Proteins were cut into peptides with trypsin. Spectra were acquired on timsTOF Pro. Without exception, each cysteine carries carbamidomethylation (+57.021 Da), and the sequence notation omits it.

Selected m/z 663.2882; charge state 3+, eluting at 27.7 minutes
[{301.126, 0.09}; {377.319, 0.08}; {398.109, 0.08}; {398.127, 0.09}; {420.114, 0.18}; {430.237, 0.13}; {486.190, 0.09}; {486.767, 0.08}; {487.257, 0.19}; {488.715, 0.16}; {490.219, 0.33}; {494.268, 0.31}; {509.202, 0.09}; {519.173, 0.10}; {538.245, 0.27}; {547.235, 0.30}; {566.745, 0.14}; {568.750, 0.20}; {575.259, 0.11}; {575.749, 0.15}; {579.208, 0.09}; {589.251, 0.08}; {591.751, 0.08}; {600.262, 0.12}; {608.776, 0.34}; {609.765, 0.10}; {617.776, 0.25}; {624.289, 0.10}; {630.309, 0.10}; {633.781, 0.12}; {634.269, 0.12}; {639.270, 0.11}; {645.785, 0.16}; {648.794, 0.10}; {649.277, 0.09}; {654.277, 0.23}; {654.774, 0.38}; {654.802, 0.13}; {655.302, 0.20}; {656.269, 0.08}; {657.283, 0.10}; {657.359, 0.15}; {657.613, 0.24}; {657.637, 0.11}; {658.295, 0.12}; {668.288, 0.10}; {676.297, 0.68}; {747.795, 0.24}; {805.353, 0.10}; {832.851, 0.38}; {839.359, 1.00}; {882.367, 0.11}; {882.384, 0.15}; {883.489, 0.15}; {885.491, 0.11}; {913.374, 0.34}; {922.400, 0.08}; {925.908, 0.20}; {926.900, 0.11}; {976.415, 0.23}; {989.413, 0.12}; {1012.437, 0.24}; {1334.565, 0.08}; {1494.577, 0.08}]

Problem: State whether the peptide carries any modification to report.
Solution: The answer is no.

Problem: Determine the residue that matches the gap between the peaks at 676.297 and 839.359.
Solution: With a residue mass of 163.063, tyrosine (Y) matches the gap of 163.062.

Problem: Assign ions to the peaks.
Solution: 490.219 y4 | 676.297 y5 | 839.359 y6 | 976.415 y7 | 488.715 y7 2+ | 538.245 y8 2+ | 639.270 y10 2+ | 1334.565 y11 | 1494.577 y12 | 747.795 y12 2+ | 832.851 y14 2+ | 882.384 y15 2+ | 925.908 y16 2+ | 494.268 b5 | 913.374 b9 | 1012.437 b10 | 575.259 b11 2+ | 658.295 y5-H2O | 657.283 precursor-H2O 3+ | 657.613 precursor-NH3 3+ | 301.126 int HY | 420.114 int CGSD

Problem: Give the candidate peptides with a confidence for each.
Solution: HSVGICGSDVHYWEEGR
ID confidence: 0.99
Could also be: none found

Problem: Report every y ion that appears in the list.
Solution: y4, y5, y6, y7, y8, y10, y11, y12, y14, y15 and y16.

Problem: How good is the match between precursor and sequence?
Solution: Theoretical m/z 663.2954; mass error -10.8 ppm.

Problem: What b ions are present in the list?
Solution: b5, b9, b10 and b11.

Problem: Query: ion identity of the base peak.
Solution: m/z 839.359 is identified as y6, representing the last 6 residues (YWEEGR), charge 1+.